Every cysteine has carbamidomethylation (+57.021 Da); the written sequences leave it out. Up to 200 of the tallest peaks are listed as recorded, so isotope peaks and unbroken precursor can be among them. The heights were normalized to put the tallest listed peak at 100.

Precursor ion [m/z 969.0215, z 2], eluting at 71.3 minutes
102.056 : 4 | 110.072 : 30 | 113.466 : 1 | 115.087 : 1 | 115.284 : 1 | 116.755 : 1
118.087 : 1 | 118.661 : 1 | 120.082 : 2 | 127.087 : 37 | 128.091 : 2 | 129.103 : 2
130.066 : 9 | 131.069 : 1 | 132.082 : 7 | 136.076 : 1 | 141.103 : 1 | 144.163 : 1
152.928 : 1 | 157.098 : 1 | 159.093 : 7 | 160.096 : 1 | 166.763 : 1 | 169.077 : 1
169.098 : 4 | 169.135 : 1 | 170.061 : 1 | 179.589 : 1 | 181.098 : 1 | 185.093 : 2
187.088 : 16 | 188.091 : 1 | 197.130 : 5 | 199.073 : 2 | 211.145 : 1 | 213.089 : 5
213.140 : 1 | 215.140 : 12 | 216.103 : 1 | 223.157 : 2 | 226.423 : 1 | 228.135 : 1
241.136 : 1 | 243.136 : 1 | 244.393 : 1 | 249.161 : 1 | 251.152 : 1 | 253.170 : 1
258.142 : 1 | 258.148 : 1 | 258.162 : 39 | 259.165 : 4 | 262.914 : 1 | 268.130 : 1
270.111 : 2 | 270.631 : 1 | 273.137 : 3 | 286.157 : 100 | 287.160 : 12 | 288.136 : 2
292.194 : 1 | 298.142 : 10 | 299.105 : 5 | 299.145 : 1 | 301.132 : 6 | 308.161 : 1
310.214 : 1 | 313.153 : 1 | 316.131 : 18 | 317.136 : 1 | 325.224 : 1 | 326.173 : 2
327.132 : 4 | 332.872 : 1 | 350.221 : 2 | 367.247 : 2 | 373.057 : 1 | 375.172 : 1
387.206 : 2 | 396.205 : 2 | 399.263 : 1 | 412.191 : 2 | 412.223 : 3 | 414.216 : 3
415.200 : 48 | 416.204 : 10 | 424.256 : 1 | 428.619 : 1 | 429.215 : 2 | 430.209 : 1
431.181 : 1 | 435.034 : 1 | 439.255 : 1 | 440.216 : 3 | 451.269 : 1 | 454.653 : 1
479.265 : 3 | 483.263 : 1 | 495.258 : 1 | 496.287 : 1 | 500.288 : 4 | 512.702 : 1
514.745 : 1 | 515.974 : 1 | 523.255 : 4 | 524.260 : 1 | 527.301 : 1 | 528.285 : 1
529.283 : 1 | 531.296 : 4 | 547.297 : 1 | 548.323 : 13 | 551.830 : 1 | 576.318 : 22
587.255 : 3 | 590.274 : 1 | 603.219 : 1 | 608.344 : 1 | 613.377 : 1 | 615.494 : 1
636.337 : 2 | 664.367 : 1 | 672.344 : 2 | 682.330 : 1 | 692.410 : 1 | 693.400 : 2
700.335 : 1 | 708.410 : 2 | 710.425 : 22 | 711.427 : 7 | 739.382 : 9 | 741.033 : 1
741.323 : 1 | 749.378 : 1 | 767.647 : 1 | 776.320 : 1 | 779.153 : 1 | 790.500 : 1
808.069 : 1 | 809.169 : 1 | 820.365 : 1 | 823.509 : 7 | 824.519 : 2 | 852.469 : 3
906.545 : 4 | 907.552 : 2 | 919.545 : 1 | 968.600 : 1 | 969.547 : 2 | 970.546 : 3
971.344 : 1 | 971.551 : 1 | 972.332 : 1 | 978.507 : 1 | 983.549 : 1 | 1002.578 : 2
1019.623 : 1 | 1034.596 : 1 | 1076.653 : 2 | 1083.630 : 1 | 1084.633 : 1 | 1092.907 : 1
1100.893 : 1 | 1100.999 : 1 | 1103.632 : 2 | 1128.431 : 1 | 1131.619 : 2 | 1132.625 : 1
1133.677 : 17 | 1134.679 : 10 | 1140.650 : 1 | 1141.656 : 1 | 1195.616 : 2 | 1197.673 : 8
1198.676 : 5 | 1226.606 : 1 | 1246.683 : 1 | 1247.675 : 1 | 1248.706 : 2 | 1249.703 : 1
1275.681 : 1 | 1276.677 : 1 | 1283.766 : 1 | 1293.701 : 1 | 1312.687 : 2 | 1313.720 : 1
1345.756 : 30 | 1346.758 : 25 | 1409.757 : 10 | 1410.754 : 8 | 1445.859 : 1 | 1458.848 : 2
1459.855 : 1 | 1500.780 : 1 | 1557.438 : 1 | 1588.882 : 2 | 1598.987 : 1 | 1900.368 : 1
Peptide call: VWEIPDGGLM(ox)LPLREPV
Est. probability: 99%
Not ruled out: none in contention
Chemical formula: C89H141N21O25S
Error: +8.1 ppm
Precursor neutral mass: 1936.028 Da
Order not shown by the fragments: V1-W2, P5-D6, L9-M10, R14-E15
Matched peaks:
* 118.087 = y1
* 215.140 = y2
* 500.288 = y4
* 613.377 = y5
* 710.425 = y6
* 823.509 = y7
* 1083.630 = y9
* 1140.650 = y10
* 1197.673 = y11
* 1409.757 = y13
* 286.157 = b2
* 415.200 = b3
* 528.285 = b4
* 197.130 = y2-H2O
* 326.173 = y3-H2O
* 483.263 = y4-NH3
* 692.410 = y6-H2O
* 693.400 = y6-NH3
* 906.545 = y8-CH4SO
* 1076.653 = y10-CH4SO
* 1133.677 = y11-CH4SO
* 1248.706 = y12-CH4SO
* 1345.756 = y13-CH4SO
* 1458.848 = y14-CH4SO
* 258.162 = a2
* 387.206 = a3
* 185.093 = PD-CO internal
* 211.145 = IP internal
* 213.089 = PD internal
* 228.135 = GGL internal
* 243.136 = EI internal
* 270.111 = PDG internal
* 288.136 = WE-CO internal
* 316.131 = WE internal
* 327.132 = PDGG internal
* 367.247 = PLR internal
* 375.172 = GGLM(ox) internal
* 429.215 = WEI internal
* 440.216 = PDGGL internal
* 496.287 = PLRE internal
* 587.255 = PDGGLM(ox) internal
* 102.056 = immonium E
* 159.093 = immonium W
* 160.096 = immonium W M+1
* 259.165 = a2 M+1
* 287.160 = b2 M+1
* 317.136 = WE internal M+1
* 416.204 = b3 M+1
* 711.427 = y6 M+1
* 824.519 = y7 M+1
* 907.552 = y8-CH4SO M+1
* 1084.633 = y9 M+1
* 1134.679 = y11-CH4SO M+1
* 1141.656 = y10 M+1
* 1198.676 = y11 M+1
* 1249.703 = y12-CH4SO M+1
* 1346.758 = y13-CH4SO M+1
* 1410.754 = y13 M+1
* 1459.855 = y14-CH4SO M+1

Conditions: Organism(s): Homo sapiens. The sample: clinical group: histologically normal; time: adult; material: B cells; extract: basic reversed-phase peptide fractionation; method: basic reversed-phase fractionation, LTQ Orbitrap Velos; fraction: 08. Method used for fragmentation: HCD.